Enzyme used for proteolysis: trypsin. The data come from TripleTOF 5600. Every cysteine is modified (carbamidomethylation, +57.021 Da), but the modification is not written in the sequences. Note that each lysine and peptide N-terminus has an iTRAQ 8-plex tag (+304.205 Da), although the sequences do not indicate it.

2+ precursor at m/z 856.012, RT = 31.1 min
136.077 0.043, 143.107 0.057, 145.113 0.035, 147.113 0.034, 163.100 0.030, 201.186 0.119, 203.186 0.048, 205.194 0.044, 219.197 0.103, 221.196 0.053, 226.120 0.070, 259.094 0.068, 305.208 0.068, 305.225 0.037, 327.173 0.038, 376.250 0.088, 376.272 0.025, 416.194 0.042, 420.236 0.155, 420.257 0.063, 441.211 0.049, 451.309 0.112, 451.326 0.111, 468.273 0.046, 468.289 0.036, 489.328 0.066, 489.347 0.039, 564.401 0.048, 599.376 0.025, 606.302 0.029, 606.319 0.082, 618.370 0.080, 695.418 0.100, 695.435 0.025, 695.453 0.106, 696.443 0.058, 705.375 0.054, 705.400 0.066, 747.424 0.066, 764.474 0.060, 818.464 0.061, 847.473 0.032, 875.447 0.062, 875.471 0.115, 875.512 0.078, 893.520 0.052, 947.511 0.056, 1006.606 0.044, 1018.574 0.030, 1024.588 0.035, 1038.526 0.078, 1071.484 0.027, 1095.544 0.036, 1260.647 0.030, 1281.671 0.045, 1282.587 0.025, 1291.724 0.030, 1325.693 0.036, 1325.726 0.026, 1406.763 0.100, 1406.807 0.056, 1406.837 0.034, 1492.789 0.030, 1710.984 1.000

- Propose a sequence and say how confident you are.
  DWVIEAELK (secure)

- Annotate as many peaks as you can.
  451.326 (y1) | 564.401 (y2) | 764.474 (y4) | 893.520 (y5) | 1006.606 (y6) | 420.236 (b1) | 606.319 (b2) | 705.400 (b3) | 818.464 (b4) | 947.511 (b5) | 875.512 (y5-H2O) | 847.473 (precursor-NH3 2+) | 1710.984 (precursor)

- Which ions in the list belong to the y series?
  y1, y2, y4, y5 and y6.

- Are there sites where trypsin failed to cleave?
  No.

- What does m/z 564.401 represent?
  m/z: 564.401 | Ion: y2 | Description: the last 2 residues (LK), charge 1+